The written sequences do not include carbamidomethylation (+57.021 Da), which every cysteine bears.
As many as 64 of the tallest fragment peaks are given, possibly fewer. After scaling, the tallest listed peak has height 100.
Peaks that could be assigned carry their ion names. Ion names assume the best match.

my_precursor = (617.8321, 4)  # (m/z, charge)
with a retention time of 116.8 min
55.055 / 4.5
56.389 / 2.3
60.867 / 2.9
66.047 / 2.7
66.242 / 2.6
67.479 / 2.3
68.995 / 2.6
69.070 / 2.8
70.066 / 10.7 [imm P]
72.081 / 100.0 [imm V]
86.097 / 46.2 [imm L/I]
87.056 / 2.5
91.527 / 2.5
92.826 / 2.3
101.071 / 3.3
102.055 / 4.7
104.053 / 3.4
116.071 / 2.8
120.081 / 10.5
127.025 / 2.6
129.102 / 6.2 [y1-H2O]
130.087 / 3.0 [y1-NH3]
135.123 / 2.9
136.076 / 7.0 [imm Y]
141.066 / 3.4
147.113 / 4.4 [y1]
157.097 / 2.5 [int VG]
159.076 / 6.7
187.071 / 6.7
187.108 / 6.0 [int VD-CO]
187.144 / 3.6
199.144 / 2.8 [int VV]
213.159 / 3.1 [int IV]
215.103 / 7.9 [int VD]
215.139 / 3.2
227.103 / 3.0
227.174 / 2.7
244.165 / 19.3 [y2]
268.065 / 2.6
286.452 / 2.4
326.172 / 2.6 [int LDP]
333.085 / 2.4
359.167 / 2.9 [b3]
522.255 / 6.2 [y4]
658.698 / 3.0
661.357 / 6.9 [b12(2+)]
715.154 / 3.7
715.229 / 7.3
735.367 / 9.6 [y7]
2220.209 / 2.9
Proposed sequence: SRDPAKLDPLDIVVDVGGVYDPK, probability 90%
Mods: none
Theoretical neutral mass: 2467.2959 Da
Matched intensity: 68%
Cleavages seen: 6 of 22
Protein: GAMM1 protein (CNAG_06946, J9VKZ1)
Observed mass: 2467.299 Da
Residues whose order the peaks leave open: S1-D3, P4-I12, V13-V16, G17-V19, Y20-D21

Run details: Species of origin: Cryptococcus neoformans VNI. The sample: strain: clinical isolate 2807 (VNI); material: cytoplasmic protein extract of yeast cells; medium: minimal medium. Digestion of the proteins employed trypsin. Acquisition was done on Q Exactive HF.